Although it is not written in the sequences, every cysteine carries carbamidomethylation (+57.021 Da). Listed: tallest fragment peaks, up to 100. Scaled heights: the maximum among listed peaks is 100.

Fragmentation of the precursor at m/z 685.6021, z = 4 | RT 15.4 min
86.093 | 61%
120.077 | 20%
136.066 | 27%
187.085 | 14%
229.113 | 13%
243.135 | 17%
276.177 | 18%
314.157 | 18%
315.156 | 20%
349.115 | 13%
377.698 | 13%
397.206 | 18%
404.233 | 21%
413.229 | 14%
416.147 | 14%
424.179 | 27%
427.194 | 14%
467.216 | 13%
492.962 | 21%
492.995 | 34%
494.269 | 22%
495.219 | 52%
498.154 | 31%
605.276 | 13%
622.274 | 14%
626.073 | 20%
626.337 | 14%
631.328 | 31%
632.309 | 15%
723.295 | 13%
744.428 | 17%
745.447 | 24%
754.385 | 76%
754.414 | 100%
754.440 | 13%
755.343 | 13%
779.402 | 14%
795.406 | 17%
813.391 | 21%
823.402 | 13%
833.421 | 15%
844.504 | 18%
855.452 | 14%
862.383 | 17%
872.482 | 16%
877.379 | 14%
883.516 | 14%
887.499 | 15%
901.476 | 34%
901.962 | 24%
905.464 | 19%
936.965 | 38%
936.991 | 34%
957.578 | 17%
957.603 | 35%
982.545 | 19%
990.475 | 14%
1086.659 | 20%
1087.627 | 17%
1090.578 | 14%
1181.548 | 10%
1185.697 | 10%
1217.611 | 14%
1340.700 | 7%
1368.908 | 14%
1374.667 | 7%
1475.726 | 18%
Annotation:
* 754.41 = y6
* 377.70 = y6 2+
* 276.18 = b2 +FK
* 723.30 = b6
* 877.38 = b8 +PG
* 990.48 = b9 +I
* 1475.73 = b13
* 901.48 = b16 2+ +LVN
* 936.99 = b17 2+ +A
* 813.39 = b8-CH4SO
* 120.08 = a1
Plausible peptides:
- FKGEM[Oxidation]NPGITLRDLVNAIPYYAIK - 0.90
Modifications: oxidation on M5 | Elemental formula: C126H199N31O35S | Backbone bonds with an ion: 8 of 23 | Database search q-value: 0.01 | Source protein: Aconitate hydratase B (acnB, P56418) | Residues: 527-550 | Species: Helicobacter pylori | Measured neutral mass: 2738.379 Da

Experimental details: Sample details: organism: Helicobacter pylori. Enzyme: trypsin.